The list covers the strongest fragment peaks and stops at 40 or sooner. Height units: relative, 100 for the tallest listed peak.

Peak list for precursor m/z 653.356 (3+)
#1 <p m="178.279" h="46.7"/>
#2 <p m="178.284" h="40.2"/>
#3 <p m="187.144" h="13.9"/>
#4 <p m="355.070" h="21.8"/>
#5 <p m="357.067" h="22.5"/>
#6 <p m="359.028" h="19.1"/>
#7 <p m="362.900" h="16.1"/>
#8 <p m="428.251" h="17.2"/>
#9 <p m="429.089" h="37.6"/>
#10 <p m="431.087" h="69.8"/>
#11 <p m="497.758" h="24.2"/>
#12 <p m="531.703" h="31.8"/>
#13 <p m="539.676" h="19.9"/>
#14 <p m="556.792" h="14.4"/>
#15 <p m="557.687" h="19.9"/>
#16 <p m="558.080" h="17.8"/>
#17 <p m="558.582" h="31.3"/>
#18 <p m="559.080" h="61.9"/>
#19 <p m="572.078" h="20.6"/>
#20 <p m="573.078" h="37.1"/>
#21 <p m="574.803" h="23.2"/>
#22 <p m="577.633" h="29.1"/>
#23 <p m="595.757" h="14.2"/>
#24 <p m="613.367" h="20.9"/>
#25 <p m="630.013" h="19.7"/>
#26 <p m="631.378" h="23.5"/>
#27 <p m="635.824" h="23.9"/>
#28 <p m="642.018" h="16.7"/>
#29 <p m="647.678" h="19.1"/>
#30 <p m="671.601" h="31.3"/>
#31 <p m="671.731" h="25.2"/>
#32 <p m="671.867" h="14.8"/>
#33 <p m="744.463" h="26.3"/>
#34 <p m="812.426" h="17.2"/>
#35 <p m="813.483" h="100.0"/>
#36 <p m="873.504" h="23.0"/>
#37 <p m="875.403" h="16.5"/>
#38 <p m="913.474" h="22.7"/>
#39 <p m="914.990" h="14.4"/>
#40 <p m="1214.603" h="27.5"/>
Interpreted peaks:
m/z 631.378: y5
m/z 744.463: y6
m/z 873.504: y7
m/z 812.426: b7
m/z 913.474: b8
m/z 1214.603: b11
m/z 613.367: y5-H2O
m/z 428.251: y7-H2O(2+)
m/z 647.678: parent-NH3(3+)
Interpretation: ANEIRDLTTAEIEQKVK
Reliability: highly likely
PTMs: none
Formula: C83H144N24O30
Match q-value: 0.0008
Protein: Large ribosomal subunit protein uL29 (rpmC, P12873)
Neutral mass: 1957.046 Da

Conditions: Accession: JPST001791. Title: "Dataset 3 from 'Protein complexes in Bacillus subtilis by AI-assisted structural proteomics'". The material is from Bacillus subtilis subsp. subtilis str. 168. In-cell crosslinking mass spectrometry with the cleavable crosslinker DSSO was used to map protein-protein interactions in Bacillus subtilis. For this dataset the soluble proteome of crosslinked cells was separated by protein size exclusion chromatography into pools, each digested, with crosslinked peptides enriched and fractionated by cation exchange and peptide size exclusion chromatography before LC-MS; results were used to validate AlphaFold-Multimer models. Conditions of this sample: strain: 168; material: cells, soluble proteome; treatment: in-cell crosslinking with DSSO; extract: crosslinked peptides enriched by cation exchange and size exclusion chromatography. The protease here was trypsin. Instrument: Orbitrap Fusion Lumos.